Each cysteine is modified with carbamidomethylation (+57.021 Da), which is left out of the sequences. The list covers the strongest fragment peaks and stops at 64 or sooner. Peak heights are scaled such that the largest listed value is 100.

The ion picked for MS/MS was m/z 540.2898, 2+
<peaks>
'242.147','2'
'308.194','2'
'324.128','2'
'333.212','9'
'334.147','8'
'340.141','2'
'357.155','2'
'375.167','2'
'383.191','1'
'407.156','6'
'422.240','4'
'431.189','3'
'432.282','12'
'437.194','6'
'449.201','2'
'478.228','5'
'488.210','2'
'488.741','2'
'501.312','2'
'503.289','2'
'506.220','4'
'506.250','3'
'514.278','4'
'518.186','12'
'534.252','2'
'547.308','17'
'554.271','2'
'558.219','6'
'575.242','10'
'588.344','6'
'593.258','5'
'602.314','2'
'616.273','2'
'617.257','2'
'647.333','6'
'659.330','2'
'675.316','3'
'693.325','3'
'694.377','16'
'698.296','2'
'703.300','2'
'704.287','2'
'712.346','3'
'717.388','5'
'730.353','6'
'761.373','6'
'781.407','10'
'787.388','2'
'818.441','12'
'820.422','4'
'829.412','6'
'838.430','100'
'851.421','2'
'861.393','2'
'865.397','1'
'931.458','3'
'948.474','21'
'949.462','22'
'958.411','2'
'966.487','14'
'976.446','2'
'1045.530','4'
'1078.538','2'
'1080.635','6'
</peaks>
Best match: LQGSFDVSVK
Conf.: firm
Not ruled out: none found
Formula: C48H78N12O16 | Calculated mass: 1078.5659 Da | Precursor mass error: -0.8 ppm | Cleavages seen: 7 of 9 | Observed mass: 1078.565 Da
Peak annotations:
242.15: b(2)
333.21: y(3)
407.16: internal-GSFD
432.28: y(4)
449.20: internal-SFDV
547.31: y(5)
694.38: y(6)
781.41: y(7)
820.42: y(8)-H2O
838.43: y(8)
948.47: y(9)-H2O
949.46: y(9)-NH3
966.49: y(9)

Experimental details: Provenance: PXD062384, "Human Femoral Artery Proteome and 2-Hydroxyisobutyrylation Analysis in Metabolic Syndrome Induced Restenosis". The sample was sourced from Homo sapiens. Peptides were produced with trypsin as the protease. Analysis was carried out on timsTOF Pro. Fragments with a clear isotope pattern were recalculated as singly charged ions.